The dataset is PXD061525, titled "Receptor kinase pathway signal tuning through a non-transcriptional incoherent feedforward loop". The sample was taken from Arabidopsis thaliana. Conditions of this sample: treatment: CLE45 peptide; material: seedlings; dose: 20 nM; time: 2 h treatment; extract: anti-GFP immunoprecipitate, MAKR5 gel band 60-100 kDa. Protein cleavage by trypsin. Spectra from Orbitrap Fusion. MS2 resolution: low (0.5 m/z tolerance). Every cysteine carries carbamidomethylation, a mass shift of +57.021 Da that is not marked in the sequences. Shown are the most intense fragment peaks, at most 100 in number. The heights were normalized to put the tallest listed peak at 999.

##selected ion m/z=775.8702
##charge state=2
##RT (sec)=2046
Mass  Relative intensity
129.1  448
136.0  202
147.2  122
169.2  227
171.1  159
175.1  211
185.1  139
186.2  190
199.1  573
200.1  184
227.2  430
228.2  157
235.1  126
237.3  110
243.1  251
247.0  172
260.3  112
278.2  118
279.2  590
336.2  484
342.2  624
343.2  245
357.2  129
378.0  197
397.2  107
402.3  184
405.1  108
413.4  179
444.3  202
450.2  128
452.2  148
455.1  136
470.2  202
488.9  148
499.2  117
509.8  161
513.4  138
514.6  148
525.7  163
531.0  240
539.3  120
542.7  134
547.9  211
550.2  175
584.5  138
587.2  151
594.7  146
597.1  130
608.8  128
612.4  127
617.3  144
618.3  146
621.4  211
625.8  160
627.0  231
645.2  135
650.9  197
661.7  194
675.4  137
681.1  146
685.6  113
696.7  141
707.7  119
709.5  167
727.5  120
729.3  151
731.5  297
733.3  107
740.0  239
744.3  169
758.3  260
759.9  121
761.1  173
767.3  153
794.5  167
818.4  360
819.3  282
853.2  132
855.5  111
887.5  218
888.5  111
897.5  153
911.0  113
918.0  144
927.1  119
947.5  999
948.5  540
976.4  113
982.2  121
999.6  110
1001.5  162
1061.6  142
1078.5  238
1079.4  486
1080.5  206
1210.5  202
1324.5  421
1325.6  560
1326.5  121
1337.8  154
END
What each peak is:
- 175.1: y1 +R
- 402.3: y3 +NL
- 617.3: y5 +NT
- 731.5: y6 +N
- 818.4: y7 +S
- 947.5: y8 +E
- 1078.5: y9 +M
- 1324.5: y11 +DM
- 227.2: b2 +LI
- 342.2: b3 +D
- 733.3: b6 +MME
- 199.1: a2
- 948.5: y8 isotope
Potential peptides: {"LIDMMESNNTNLR": "99%"}
Mods: none | Molecular formula: C62H107N19O23S2 | Calculated mass: 1549.7229 Da | Precursor error: +1.9 ppm | Matched intensity: 25% | Cleavages seen: 9 of 12 | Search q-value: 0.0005 | Protein: DEAD-box ATP-dependent RNA helicase 20 (RH20, Q9C718) | Location: 233-245 | Species: Arabidopsis thaliana | Measured neutral mass: 1549.726 Da